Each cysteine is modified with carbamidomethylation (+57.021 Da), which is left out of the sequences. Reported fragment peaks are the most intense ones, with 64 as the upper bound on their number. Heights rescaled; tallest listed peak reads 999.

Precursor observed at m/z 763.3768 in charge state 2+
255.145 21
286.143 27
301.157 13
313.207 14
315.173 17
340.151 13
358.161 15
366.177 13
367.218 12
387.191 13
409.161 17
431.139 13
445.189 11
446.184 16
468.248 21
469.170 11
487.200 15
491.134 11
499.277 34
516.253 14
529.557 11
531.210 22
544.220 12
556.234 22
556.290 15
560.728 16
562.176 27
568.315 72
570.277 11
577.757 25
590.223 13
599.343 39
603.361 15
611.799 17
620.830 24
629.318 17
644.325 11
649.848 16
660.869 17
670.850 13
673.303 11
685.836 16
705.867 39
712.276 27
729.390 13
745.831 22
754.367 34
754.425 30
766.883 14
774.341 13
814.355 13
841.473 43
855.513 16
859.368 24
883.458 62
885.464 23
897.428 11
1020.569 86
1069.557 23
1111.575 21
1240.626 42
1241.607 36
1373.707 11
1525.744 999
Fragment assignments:
255.145: y_2
568.315: y_6
754.425: y_8
883.458: y_9
1111.575: y_11
556.290: y_11²⁺
1240.626: y_12
705.867: y_14²⁺
286.143: b_3
859.368: b_8
685.836: b_14²⁺
611.799: y_12-H2O²⁺
754.367: precursor-H2O²⁺
1525.744: precursor
Peptide call: DAVEDLESVGKGAVH (very high)
Chemical formula: C64H104N18O25 | Matched intensity: 60% | Cleavages seen: 9 of 14 | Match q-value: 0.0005 | Species: Homo sapiens | Specificity: one end was not made by the enzyme | Order not fixed by the main ion series: A2-V3, D5-L6, G10-A13

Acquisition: Species of origin: Rattus norvegicus. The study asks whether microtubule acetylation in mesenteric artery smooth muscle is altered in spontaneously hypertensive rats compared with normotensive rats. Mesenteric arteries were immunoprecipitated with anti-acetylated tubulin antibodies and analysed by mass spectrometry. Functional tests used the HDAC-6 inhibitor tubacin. Experimental condition: material: mesenteric artery; extract: anti-acetylated tubulin immunoprecipitation, trypsin and Glu-C digest. The digest was prepared with trypsin. For these measurements the instrument was timsTOF Pro. The software merged each recognised isotope cluster into one peak at charge 1.